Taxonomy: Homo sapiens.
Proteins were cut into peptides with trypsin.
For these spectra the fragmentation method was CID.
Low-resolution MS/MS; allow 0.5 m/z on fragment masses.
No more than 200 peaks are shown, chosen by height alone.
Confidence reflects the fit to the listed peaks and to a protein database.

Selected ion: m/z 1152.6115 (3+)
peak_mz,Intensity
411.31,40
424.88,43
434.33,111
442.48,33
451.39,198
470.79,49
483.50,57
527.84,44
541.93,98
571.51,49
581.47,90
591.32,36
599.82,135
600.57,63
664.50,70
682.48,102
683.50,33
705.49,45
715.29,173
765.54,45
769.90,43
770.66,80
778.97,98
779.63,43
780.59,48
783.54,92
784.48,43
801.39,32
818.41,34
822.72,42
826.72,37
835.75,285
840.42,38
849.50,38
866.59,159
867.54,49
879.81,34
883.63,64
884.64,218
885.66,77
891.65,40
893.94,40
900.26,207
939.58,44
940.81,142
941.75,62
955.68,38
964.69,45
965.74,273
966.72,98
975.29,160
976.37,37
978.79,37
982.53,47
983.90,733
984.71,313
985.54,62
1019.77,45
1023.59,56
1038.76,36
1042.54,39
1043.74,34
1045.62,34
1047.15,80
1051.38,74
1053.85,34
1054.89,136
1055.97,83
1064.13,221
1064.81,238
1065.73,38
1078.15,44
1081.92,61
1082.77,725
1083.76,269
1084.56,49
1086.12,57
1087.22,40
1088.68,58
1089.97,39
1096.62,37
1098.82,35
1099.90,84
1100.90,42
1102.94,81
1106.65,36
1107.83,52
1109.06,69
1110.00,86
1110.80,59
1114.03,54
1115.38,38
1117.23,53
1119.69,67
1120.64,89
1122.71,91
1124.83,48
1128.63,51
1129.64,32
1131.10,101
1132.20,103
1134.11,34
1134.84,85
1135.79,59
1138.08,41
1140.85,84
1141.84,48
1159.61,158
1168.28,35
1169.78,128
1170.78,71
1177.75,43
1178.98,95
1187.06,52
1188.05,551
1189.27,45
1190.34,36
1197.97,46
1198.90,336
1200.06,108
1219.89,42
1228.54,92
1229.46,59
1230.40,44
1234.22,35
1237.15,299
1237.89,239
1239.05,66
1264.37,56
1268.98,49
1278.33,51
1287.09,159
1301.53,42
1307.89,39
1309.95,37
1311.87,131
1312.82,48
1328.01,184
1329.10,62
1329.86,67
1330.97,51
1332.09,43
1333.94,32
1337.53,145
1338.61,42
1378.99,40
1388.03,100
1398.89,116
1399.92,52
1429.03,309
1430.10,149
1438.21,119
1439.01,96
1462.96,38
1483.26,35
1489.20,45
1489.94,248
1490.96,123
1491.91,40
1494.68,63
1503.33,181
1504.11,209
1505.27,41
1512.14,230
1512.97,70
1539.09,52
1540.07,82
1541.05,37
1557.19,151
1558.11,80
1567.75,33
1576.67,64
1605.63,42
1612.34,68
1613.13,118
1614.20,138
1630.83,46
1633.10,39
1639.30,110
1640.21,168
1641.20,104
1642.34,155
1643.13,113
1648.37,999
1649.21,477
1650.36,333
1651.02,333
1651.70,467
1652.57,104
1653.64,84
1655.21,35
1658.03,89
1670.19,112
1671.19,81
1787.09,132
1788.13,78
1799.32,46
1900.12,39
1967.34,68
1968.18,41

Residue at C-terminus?
Lysine, written K.

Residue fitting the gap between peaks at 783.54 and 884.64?
The gap amounts to 101.10; the matching residue is threonine (T) at residue mass 101.05.

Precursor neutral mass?
3454.813 Da; that is (m/z − 1.00728) times 3.

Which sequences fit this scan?
(tmtpro)-EFTTTVVSC(cam)C(cam)PAELQTEGSNGK(tmtpro)K(tmtpro)
ID confidence: firm, 99%

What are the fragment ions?
ion	m/z
y13(2+) or b6	983.90
b7	1082.77
y16(2+)	1188.05
y6	1198.90
y8	1429.03
y17(2+)	1237.15
y10(2+)	835.75
b6-H2O	965.74
b7 iso1	1083.76
b10	1489.94
y22(2+)	1512.14
y14(2+)	1064.13
b5	884.64
y11(2+)	900.26
y1	451.39
y7	1328.01
y8(2+)	715.29
y13-H2O(2+)	975.29
y18(2+) or b21(2+)	1287.09
b5-H2O	866.59
y9	1557.19
y8 iso1	1430.10
y19(2+)	1337.53
y3	940.81
y4	1054.89
b13	1787.09
b9-H2O	1311.87
b8	1169.78
b10 iso1	1490.96
y10	1670.19
b1	434.33
y6 iso1	1200.06
b3	682.48
y20(2+)	1388.03
b6-H2O iso1	966.72
b4	783.54
b2	581.47
b12	1658.03
y4 iso1	1055.97
y9-NH3	1540.07
y10 iso1	1671.19
y9 iso1	1558.11
b13 iso1	1788.13
b5 iso1	885.66
b8 iso1	1170.78
y13	1967.34
b9	1329.86
y7 iso1	1329.10
y9-H2O	1539.09
b9 iso1	1330.97
b5-H2O iso1	867.54
b9-H2O iso1	1312.82
y5-NH3	1124.83
b4-H2O	765.54
b4 iso1	784.48
y13 iso1	1968.18
b14	1900.12
y7-H2O	1309.95
y9-NH3 iso1	1541.05
b3 iso1	683.50

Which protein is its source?
Alanyl-tRNA editing protein Aarsd1 (AARSD1, Q9BTE6), residues 13 to 35.

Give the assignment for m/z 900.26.
The ion at m/z 900.26 is y11(2+), corresponding to the last 11 residues (ELQTEGSNGKK), charge 2+.

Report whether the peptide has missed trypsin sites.
1 left uncut: after K22.

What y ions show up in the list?
y1, y3, y4, y6, y7, y8, y9, y10, y11, y13, y14, y16, y17, y19, y20 and y22.